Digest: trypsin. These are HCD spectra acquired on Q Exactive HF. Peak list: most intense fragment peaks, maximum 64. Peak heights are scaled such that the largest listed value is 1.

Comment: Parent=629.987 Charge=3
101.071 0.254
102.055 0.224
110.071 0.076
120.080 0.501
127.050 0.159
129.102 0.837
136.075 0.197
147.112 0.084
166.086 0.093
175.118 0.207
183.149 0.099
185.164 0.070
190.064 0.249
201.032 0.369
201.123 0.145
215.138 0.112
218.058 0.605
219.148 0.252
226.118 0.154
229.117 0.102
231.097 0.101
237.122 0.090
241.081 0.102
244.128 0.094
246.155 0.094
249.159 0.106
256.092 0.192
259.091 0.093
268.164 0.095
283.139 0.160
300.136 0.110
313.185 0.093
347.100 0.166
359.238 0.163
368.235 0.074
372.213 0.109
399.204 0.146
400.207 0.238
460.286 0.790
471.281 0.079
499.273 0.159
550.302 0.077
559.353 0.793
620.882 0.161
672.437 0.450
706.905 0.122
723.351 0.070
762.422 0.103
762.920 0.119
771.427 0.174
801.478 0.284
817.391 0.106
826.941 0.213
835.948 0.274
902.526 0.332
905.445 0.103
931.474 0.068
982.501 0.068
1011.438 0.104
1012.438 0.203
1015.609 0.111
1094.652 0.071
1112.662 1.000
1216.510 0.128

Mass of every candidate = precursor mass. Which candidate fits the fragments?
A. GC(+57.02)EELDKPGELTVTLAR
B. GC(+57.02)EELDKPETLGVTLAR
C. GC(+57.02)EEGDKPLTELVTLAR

Candidate C: GC(+57.02)EEGDKPLTELVTLAR. The b and y ions that match come to 11 for A, 10 for B and 17 for C.

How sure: confident, 99%
Fragment annotation: [(102.055, "immonium E"), (175.118, "y1"), (190.064, "a2"), (201.123, "int(VT)"), (215.138, "int(LT)"), (218.058, "b2"), (231.097, "int(TE)"), (241.081, "int(EE-H2O)"), (244.128, "int(DK)"), (246.155, "y2"), (259.091, "int(EE)"), (347.100, "b3"), (359.238, "y3"), (460.286, "y4"), (559.353, "y5"), (620.882, "y11(2+)"), (672.437, "y6"), (706.905, "y13(2+)"), (762.422, "y14-H2O(2+)"), (762.920, "y14-NH3(2+)"), (771.427, "y14(2+)"), (801.478, "y7"), (826.941, "y15-H2O(2+)"), (835.948, "y15(2+)"), (902.526, "y8"), (1015.609, "y9"), (1094.652, "y10-H2O"), (1112.662, "y10"), (1216.510, "b11")]